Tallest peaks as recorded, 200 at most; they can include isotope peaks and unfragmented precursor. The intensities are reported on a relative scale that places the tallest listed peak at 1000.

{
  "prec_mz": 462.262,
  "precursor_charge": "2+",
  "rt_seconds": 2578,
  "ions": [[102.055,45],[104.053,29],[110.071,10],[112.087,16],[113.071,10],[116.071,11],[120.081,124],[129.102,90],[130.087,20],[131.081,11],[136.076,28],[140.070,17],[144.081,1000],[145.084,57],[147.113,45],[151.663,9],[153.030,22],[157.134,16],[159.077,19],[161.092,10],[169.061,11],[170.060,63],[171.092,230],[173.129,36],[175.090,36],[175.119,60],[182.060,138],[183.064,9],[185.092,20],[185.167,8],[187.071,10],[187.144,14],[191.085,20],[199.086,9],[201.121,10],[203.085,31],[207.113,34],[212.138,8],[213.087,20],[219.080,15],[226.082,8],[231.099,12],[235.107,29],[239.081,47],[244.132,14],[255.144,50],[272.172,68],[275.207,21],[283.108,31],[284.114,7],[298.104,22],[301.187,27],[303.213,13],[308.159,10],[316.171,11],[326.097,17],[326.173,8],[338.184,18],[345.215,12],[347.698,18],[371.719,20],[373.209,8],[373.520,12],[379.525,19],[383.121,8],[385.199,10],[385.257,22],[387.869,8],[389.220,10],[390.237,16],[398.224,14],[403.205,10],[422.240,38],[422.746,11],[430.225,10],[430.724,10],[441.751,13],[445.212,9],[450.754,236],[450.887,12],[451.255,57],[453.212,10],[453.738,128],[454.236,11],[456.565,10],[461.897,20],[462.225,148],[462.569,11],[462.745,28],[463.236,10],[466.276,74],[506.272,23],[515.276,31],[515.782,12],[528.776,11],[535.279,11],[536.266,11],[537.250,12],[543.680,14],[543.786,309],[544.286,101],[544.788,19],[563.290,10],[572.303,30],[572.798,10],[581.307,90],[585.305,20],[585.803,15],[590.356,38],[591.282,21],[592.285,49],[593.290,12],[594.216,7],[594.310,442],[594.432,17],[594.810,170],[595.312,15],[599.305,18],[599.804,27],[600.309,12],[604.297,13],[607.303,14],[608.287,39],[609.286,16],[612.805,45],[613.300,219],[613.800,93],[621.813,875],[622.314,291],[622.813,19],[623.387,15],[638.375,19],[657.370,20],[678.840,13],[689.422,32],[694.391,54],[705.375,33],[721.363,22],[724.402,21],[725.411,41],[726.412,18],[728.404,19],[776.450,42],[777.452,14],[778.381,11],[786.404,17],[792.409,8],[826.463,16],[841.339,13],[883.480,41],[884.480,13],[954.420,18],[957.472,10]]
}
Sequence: FSVSIDKK (confidence 90%)
Modifications: none
Elemental formula: C42H70N10O13
Matched intensity: 7%
Cleavages seen: 6 of 7
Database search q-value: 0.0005
Measured neutral mass: 922.509 Da
Annotation:
y1: 147.113
y2: 275.207
y3: 390.237
y5: 590.356
y6: 689.422
y6^2+: 345.215
y7: 776.450
b2: 235.107
y1-H2O: 129.102
y1-NH3: 130.087
y3-NH3: 373.209
b3-H2O: 316.171
b4-H2O: 403.205
a2: 207.113
imm(F): 120.081
y7 iso1: 777.452
Likely interfering peptide: MAIANTM[Oxidation]R [z=2] - y1 175.119, b2 203.085, y4 537.250, y5 608.287, y6 721.363, y7 792.409

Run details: For digestion, trypsin was used. The spectra come from Orbitrap Exploris 480, and fragmentation was by HCD.